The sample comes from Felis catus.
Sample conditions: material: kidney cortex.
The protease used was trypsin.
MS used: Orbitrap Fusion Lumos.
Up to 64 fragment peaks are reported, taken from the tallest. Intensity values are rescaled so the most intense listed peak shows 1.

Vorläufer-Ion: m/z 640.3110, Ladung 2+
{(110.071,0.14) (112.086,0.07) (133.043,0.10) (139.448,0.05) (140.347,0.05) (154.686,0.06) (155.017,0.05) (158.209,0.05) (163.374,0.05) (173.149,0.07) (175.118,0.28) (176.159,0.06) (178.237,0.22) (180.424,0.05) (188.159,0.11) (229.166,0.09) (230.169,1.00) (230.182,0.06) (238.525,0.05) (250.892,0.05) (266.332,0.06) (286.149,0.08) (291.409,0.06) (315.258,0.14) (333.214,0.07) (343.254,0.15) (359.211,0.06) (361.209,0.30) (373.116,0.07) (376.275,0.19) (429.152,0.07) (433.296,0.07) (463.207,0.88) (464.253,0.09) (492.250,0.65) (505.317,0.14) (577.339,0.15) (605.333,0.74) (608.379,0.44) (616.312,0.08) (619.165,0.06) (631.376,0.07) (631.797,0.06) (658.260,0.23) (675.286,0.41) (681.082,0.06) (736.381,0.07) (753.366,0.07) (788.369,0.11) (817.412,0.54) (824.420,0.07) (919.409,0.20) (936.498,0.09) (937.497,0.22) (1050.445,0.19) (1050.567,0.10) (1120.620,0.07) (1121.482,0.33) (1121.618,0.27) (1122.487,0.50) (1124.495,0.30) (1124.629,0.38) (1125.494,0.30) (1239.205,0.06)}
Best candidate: [TMT6plex]-MMIPDC[Carbamidomethyl]QR
Conf.: 99%
PTMs: a TMT 6/10/11-plex tag on the N-terminus and carbamidomethylation on C6; Calculated mass: 1278.6086 Da; Backbone bonds with an ion: 5 of 7; Stretches of unproven order: P4-D5, C6-Q7
Explained peaks: 112.086 [imm. R-17] | 133.043 [imm. C(cam)] | 175.118 [y1] | 230.169 [whole tag] | 286.149 [y2-17] | 333.214 [a1] | 361.209 [b1] | 373.116 [internal PDC[Carbamidomethyl]] | 463.207 [y3] | 464.253 [a2] | 492.250 [b2] | 577.339 [a3] | 605.333 [b3] | 631.797 [precursor-17^2] | 658.260 [y5-17] | 675.286 [y5] | 788.369 [y6] | 817.412 [b5] | 919.409 [y7]